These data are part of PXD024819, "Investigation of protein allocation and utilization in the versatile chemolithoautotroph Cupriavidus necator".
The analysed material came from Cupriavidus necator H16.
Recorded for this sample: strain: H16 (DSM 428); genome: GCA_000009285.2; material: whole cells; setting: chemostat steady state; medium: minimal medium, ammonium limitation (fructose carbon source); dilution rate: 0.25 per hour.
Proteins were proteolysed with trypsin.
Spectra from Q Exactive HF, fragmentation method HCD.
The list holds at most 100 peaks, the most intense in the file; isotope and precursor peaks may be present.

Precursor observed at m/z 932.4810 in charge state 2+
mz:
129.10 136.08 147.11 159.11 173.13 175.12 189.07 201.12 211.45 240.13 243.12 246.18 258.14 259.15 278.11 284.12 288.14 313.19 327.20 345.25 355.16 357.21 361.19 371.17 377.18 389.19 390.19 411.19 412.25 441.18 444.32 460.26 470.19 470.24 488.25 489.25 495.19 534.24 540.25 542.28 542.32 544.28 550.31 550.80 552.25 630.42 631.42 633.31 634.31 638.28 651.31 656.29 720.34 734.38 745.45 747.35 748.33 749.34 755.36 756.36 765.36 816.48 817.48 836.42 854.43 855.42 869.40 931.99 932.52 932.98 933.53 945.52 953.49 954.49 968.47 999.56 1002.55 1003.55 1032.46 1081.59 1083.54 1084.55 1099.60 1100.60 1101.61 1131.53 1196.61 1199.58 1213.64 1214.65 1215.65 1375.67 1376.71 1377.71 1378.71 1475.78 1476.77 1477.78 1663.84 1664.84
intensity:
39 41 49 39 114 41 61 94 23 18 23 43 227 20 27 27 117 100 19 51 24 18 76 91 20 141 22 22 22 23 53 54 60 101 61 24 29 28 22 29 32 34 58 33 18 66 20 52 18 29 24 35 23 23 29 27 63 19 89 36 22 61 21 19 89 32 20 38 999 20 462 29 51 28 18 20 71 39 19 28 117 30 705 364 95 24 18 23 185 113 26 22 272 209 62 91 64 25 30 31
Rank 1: TVGMVYNPGEAN[Deamidated]SVVVVK (confidence 99%)
Molecular formula: C82H134N20O27S; Theoretical neutral mass: 1862.9448 Da; Precursor error: +1.4 ppm; Matched intensity: 62%; Cleavages seen: 15 of 17; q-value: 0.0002
Peaks accounted for: 147.11 (y1), 246.18 (y2), 345.25 (y3), 444.32 (y4), 630.42 (y6), 745.45 (y7), 816.48 (y8), 945.52 (y9), 1002.55 (y10), 1099.60 (y11), 550.31 (y11^2+), 1213.64 (y12), 1376.71 (y13), 1475.78 (y14), 1663.84 (y16), 201.12 (b2), 258.14 (b3), 389.19 (b4), 488.25 (b5), 651.31 (b6), 765.36 (b7), 129.10 (y1-H2O), 1081.59 (y11-H2O), 1196.61 (y12-NH3), 240.13 (b3-H2O), 371.17 (b4-H2O), 470.24 (b5-H2O), 633.31 (b6-H2O), 747.35 (b7-H2O), 748.33 (b7-NH3), 173.13 (a2), 361.19 (a4), 460.26 (a5), 189.07 (GM internal), 278.11 (YN internal), 284.12 (PGE internal), 288.14 (VGM internal), 355.16 (PGEA internal), 377.18 (VYN internal), 470.19 (PGEAN[Deamidated] internal), 136.08 (Y immonium), 259.15 (b3 13C), 390.19 (b4 13C), 489.25 (b5 13C), 550.80 (y11^2+ 13C), 631.42 (y6 13C), 634.31 (b6-H2O 13C), 749.34 (b7-NH3 13C), 817.48 (y8 13C), 1003.55 (y10 13C), 1100.60 (y11 13C), 1101.61 (y11 13C2), 1214.65 (y12 13C), 1215.65 (y12 13C2), 1377.71 (y13 13C), 1378.71 (y13 13C2), 1476.77 (y14 13C), 1477.78 (y14 13C2), 1664.84 (y16 13C)